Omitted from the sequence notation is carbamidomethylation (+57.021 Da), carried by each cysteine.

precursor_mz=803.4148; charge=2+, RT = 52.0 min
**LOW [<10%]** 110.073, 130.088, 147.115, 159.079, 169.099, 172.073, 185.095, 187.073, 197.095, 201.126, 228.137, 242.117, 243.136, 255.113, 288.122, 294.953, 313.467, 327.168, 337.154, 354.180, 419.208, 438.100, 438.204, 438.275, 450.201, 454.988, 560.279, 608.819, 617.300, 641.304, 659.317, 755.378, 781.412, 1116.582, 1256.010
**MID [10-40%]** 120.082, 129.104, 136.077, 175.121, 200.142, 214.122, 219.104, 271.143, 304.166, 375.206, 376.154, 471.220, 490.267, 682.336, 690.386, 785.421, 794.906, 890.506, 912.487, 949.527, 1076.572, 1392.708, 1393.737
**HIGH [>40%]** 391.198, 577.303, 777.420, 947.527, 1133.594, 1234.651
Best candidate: VNGTTGEGLSLSVSER
Confidence in the match: 0.99
Modifications: none
Elemental formula: C65H112N20O27
Theoretical neutral mass: 1604.8006 Da
Protein's organism: Homo sapiens
Observed mass: 1604.815 Da
Fragment assignments: 159.079 internal GT; 172.073 internal NG; 175.121 y1; 187.073 internal GE; 197.095 b2-NH3; 201.126 internal LS; 214.122 b2; 271.143 b3; 288.122 internal TGE; 304.166 y2; 354.180 b4-H2O; 391.198 y3; 490.267 y4; 560.279 y5-NH3; 577.303 y5; 608.819 y12-H2O^2+; 690.386 y6; 777.420 y7; 794.906 precursor-NH3^2+; 890.506 y8; 947.527 y9; 1076.572 y10; 1133.594 y11; 1234.651 y12; 1392.708 y14

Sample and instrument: The sample material stems from Homo sapiens. Fragmentation: HCD.